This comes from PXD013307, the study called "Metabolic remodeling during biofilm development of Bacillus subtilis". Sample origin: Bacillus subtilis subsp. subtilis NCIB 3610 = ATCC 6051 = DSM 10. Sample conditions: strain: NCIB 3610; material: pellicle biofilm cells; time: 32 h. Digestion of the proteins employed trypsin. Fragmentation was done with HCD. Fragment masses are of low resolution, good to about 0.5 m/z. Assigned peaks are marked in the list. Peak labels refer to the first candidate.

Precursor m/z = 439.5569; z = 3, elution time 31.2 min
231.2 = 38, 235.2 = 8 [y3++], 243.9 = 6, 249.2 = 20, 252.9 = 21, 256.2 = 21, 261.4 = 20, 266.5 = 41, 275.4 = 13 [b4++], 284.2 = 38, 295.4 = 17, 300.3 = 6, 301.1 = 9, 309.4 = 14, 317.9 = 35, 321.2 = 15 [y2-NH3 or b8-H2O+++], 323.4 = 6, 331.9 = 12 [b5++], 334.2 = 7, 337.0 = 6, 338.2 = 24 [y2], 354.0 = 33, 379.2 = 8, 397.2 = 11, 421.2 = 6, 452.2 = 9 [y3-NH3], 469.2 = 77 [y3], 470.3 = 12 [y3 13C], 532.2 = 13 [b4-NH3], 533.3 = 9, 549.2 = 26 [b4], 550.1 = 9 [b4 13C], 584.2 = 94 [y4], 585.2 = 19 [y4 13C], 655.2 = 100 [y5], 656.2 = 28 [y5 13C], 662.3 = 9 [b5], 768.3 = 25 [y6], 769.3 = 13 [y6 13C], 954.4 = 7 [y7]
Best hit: KHPWLADMYR (prob. 99%)
Chemical formula: C61H89N17O14S
Precursor error: -0.5 ppm
Protein match: S-alkylcysteine N-acetyltransferase (snaA, O34350)